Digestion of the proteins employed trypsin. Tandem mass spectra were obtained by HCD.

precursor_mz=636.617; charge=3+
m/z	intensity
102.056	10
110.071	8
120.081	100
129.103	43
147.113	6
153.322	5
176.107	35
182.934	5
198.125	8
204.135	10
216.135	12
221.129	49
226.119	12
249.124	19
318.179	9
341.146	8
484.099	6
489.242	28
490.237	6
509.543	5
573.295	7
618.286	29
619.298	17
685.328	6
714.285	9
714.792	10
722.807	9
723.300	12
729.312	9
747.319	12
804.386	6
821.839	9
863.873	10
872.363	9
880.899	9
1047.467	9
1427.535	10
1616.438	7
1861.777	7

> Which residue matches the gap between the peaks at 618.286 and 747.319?
The observed gap, 129.033, agrees with the residue mass of glutamate (E), 129.043.

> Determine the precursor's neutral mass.
From (m/z − 1.00728) × 3 we get 1906.829 Da.

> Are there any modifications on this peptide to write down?
None.

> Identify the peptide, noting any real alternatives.
FTSKPQDENNEEGNNGK [very strong, 99%]

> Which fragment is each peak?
{"102.056": "E immonium", "120.081": "F immonium", "129.103": "y1-H2O", "147.113": "y1", "198.125": "internal-PQ-CO", "204.135": "y2", "216.135": "internal-SK", "221.129": "a2", "226.119": "internal-PQ", "249.124": "b2", "318.179": "y3", "341.146": "internal-PQD", "489.242": "y5", "618.286": "y6", "714.285": "y13-NH3++", "714.792": "y13-NH3++ iso1", "722.807": "y13++", "729.312": "y7-H2O", "747.319": "y7", "804.386": "b7", "821.839": "y15-NH3++", "872.363": "b16-H2O++", "880.899": "y16++", "1047.467": "b9"}

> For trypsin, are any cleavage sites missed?
None present.

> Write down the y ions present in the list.
y1, y2, y3, y5, y6, y7, y13 and y16.

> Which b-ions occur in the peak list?
b2, b7 and b9.